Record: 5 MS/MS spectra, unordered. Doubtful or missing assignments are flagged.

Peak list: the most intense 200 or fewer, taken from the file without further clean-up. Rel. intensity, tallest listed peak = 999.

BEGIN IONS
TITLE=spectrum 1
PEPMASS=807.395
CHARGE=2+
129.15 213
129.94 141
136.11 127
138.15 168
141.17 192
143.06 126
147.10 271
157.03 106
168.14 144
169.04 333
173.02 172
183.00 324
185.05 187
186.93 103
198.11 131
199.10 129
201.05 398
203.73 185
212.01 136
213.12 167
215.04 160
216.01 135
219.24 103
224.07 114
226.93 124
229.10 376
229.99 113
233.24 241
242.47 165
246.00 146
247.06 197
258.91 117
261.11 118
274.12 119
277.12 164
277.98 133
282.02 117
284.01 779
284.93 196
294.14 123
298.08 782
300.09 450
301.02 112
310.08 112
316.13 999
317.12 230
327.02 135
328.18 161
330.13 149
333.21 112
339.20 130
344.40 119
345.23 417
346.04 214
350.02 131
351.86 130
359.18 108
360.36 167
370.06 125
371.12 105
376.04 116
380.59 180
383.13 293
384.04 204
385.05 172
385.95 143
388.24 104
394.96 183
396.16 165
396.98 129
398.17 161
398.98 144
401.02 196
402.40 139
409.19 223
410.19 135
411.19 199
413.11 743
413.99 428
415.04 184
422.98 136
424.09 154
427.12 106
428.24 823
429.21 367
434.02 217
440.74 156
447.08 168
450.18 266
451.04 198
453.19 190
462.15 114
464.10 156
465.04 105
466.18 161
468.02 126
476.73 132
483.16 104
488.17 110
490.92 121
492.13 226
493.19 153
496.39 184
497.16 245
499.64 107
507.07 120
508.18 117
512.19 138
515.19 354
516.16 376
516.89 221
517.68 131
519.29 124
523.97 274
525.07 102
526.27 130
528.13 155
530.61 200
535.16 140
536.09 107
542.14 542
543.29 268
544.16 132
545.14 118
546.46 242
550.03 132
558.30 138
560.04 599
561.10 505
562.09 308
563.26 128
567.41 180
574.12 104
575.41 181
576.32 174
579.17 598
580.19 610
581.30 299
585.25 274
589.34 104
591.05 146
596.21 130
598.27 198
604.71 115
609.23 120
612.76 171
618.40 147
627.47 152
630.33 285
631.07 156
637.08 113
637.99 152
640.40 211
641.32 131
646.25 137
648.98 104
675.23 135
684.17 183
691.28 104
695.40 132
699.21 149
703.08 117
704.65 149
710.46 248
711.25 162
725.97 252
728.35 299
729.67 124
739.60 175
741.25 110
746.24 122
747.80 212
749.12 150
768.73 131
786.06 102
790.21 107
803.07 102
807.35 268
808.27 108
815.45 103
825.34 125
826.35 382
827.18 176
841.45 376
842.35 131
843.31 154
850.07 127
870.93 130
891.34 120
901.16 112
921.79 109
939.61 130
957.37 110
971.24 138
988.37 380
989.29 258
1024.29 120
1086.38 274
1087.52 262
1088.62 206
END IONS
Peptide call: EADLVFISVNT[Phospho]PTK
Reliability: 0.85
Competing matches: EADLVFIS[Phospho]VNTPTK (confidence 0.10)
Too few site-determining ions to place the modification firmly.
Stretches of unproven order: E1-A2, L4-I7, S8-N10, P12-T13
Identified fragments under the best match:
147.10: y1
345.23: y3
526.27: y4
826.35: y7
201.05: b2
316.13: b3
129.15: y1-H2O
428.24: y4-H3PO4
841.45: y8-H3PO4
183.00: b2-H2O
298.08: b3-H2O
411.19: b4-H2O
827.18: y7 M+1
842.35: y8-H3PO4 M+1

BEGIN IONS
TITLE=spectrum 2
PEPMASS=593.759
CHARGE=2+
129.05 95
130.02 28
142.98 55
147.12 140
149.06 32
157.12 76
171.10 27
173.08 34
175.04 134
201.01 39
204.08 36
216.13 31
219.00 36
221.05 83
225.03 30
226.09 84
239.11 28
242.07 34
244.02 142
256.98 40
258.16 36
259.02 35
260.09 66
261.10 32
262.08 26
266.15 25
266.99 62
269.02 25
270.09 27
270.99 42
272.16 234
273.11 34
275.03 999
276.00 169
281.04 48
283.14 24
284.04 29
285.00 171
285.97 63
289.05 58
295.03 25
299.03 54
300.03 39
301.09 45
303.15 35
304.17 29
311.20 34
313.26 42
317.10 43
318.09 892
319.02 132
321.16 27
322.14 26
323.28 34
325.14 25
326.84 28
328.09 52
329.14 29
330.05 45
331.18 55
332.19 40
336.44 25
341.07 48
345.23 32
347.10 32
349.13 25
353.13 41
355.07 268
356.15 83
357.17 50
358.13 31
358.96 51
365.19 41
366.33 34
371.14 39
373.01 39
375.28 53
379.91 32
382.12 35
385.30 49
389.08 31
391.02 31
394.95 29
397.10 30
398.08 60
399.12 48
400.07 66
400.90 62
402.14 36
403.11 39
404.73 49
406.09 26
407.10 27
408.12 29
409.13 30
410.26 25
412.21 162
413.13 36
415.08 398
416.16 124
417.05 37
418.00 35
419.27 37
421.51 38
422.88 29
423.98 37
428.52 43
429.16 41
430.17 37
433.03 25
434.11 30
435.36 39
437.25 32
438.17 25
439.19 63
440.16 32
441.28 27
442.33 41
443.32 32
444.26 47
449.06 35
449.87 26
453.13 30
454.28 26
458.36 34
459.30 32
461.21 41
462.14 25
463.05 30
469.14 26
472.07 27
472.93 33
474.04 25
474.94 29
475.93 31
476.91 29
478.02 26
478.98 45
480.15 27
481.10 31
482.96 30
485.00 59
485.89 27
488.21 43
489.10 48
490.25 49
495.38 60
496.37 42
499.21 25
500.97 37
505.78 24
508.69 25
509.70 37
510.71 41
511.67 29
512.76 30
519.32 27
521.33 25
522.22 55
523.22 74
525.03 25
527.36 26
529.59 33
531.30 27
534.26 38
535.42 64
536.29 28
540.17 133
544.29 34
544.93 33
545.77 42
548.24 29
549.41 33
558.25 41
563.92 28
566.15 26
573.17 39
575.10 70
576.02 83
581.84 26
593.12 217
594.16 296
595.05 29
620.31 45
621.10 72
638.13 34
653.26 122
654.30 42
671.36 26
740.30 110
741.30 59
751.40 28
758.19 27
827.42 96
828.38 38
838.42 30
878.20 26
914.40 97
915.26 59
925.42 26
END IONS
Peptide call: RDRGWSSS[Phospho]R
Reliability: 0.90
Competing matches: RDRGWSS[Phospho]SR (confidence 0.05)
Too few site-determining ions to place the modification firmly.
Stretches of unproven order: R1-D2, R3-W5, S7-S8
Identified fragments under the best match:
175.04: y1
429.16: y3
272.16: b2
671.36: b5
412.21: y3-NH3
653.26: b5-H2O
740.30: b6-H2O
827.42: b7-H2O
914.40: b8-H3PO4
129.05: a1
244.02: a2 or y2-H3PO4
413.13: y3-NH3 M+1

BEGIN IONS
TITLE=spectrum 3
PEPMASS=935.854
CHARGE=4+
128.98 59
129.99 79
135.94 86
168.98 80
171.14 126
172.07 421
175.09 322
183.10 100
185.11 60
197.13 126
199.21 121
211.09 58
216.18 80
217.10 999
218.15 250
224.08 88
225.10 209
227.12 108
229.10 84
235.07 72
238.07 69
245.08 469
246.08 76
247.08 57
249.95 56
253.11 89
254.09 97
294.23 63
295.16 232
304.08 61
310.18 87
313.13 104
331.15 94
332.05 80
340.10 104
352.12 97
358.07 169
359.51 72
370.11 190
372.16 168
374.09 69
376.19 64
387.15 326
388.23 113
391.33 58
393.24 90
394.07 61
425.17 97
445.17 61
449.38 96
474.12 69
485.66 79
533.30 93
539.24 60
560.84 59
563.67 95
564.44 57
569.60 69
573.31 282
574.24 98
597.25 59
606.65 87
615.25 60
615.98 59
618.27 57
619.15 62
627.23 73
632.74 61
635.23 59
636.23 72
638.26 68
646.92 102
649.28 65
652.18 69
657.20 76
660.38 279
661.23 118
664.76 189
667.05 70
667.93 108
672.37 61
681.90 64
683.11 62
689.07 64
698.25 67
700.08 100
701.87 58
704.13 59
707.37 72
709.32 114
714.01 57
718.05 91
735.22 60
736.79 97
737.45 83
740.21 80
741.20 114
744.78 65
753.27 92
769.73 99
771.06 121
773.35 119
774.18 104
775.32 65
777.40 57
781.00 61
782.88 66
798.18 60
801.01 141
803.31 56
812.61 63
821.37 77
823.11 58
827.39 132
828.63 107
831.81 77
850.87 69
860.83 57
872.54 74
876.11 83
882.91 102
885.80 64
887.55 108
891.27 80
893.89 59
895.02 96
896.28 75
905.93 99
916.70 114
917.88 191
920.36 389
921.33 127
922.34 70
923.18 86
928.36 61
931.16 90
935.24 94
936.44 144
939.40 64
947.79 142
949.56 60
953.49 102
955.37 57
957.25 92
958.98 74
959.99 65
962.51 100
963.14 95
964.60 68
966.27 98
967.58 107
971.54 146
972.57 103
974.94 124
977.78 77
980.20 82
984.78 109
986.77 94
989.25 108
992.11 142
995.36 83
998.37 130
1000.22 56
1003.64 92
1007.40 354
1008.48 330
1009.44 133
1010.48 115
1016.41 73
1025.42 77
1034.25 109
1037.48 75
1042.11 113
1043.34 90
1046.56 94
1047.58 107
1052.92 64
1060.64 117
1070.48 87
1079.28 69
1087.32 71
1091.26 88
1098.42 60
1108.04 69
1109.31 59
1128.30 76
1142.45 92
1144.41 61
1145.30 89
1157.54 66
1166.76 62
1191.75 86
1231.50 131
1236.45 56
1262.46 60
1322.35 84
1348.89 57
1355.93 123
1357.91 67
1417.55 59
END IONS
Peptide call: MLLAS[Phospho]T[Phospho]S[Phospho]SDDFDRASYSGTS[Phospho]PSHSFISGEPDR
Reliability: 0.35
Competing matches: MLLAS[Phospho]TS[Phospho]S[Phospho]DDFDRASYSGT[Phospho]SPSHSFISGEPDR (confidence 0.10); MLLAST[Phospho]S[Phospho]S[Phospho]DDFDRASYSGT[Phospho]SPSHSFISGEPDR (confidence 0.05); MLLAS[Phospho]TS[Phospho]SDDFDRASYS[Phospho]GT[Phospho]SPSHSFISGEPDR (confidence 0.05)
Too few site-determining ions to place the modification firmly.
Identified fragments under the best match:
175.09: y1
387.15: y3
573.31: y5
660.38: y6
773.35: y7
920.36: y8
1007.40: y9
1144.41: y10
1231.50: y11
245.08: b2
370.11: y3-NH3
1060.64: y20-H3PO4 2+
227.12: b2-H2O
217.10: a2
135.94: imm Y
388.23: y3 M+1
574.24: y5 M+1
661.23: y6 M+1
921.33: y8 M+1

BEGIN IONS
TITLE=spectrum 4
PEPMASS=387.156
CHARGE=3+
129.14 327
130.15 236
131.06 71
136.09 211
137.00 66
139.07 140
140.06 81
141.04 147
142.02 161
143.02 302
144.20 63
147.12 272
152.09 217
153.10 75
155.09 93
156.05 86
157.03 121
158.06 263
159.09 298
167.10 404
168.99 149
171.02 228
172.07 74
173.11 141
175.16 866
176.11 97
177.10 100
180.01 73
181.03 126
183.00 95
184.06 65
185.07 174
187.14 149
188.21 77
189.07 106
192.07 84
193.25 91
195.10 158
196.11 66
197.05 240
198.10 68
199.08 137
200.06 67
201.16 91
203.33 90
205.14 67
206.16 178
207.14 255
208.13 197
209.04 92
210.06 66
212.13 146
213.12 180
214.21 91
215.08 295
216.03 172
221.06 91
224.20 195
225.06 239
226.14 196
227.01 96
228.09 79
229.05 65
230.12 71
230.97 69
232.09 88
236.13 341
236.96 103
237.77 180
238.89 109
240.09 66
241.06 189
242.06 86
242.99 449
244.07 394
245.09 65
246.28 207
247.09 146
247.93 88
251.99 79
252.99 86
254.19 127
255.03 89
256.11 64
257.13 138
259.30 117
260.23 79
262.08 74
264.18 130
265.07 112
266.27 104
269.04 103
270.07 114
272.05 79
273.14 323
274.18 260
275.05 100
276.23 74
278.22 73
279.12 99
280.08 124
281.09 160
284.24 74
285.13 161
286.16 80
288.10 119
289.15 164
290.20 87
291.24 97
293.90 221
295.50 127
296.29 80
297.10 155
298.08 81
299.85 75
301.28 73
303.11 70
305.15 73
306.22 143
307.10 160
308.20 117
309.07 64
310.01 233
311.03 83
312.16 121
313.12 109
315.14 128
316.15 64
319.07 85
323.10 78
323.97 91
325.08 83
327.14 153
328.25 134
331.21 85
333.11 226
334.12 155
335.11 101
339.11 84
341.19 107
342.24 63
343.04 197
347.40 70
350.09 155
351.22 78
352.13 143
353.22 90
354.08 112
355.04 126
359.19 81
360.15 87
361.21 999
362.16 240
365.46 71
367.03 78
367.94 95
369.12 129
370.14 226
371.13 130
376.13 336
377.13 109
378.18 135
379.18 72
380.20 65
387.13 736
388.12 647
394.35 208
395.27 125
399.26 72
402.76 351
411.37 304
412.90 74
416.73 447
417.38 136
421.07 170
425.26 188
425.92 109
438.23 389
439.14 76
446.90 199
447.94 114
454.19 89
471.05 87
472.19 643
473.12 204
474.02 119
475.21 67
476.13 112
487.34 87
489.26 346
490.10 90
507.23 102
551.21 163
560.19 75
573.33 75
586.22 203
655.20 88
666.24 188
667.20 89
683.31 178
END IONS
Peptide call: AAS[Phospho]PS[Phospho]PQSVR
Reliability: 0.99
Stretches of unproven order: S3-P6
Identified fragments:
175.16: y1
274.18: y2
361.21: y3
489.26: y4
143.02: b2
212.13: b3-H3PO4
362.16: y3 M+1
490.10: y4 M+1

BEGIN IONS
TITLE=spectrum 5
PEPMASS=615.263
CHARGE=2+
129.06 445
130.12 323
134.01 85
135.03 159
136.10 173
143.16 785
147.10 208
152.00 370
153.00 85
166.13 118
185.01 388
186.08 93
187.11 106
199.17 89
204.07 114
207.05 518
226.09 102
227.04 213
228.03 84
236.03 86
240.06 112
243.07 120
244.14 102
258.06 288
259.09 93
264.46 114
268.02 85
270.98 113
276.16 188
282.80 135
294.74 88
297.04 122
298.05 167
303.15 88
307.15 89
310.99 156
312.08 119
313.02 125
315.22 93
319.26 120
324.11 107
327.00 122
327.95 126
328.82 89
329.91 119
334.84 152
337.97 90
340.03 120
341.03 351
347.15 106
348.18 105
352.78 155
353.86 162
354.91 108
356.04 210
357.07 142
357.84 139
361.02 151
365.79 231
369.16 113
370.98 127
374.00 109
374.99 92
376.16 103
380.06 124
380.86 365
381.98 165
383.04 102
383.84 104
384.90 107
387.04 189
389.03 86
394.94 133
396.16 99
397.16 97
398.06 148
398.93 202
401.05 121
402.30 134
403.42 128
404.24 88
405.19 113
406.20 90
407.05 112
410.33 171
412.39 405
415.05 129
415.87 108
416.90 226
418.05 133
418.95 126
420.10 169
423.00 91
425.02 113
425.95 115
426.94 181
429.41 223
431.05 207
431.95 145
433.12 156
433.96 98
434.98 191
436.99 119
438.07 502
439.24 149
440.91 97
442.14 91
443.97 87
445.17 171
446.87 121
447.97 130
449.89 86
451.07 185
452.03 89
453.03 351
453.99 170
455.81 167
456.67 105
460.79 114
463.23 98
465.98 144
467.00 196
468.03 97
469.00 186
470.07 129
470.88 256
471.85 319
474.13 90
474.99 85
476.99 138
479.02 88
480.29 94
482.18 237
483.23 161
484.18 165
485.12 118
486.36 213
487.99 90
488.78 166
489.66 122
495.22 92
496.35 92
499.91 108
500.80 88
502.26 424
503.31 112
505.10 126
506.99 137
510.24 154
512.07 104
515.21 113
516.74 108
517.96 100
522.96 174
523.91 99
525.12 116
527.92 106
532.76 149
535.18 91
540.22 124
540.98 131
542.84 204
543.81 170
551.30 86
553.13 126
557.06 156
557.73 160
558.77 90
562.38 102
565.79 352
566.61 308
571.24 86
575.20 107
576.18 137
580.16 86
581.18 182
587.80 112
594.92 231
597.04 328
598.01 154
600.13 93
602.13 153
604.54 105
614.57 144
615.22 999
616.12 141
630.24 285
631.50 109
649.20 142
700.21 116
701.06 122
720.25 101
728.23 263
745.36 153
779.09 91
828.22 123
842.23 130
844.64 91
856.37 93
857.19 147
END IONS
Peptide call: unassigned

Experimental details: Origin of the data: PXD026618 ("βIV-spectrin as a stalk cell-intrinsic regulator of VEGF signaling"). The sample derives from Mus musculus. MS instrument: Orbitrap Fusion Lumos. MS2 resolution: low (0.5 m/z tolerance).